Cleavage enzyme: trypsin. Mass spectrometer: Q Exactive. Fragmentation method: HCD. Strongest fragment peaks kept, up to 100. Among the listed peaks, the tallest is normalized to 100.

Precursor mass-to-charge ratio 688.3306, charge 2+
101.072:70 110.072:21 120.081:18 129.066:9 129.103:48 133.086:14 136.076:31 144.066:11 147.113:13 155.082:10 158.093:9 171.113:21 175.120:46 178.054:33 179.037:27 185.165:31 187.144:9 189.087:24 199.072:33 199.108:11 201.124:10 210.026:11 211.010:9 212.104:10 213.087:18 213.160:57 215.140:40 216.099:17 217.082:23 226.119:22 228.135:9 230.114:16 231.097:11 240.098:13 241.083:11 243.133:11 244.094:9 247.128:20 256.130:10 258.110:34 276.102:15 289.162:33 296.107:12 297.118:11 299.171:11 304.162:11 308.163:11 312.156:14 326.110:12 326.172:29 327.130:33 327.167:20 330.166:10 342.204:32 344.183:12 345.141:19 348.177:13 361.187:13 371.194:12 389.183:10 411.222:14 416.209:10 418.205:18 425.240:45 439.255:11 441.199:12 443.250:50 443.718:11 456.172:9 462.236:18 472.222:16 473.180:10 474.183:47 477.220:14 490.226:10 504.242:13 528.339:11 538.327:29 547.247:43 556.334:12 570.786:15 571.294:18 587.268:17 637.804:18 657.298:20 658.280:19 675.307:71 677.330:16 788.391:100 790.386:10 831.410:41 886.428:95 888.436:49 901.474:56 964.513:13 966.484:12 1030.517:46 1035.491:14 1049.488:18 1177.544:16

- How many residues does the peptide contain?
  Peptide length = 13 residues.

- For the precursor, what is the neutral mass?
  The calculation (m/z − 1.00728) × 2 returns 1374.647 Da.

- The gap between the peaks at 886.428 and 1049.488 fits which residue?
  Between the peaks lies a gap of 163.060, matching tyrosine (Y), for which the residue mass is 163.063.

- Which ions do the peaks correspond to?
  136.076 = Y immonium; 158.093 = y1-NH3+; 171.113 = a2+; 175.120 = y1+; 199.108 = b2+; 228.135 = a3+; 256.130 = b3+; 299.171 = a4+; 304.162 = y2+; 327.167 = b4+; 443.718 = y8++; 462.236 = a5+; 472.222 = b5-H2O+; 490.226 = b5+; 504.242 = y4+; 637.804 = y12++; 886.428 = y8+; 1049.488 = y9+; 1177.544 = y11+

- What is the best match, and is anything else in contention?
  TPGAYPGIDAEER
Est. probability: 0.99
Not ruled out: none found

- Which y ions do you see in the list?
  y1, y2, y4, y8, y9, y11 and y12.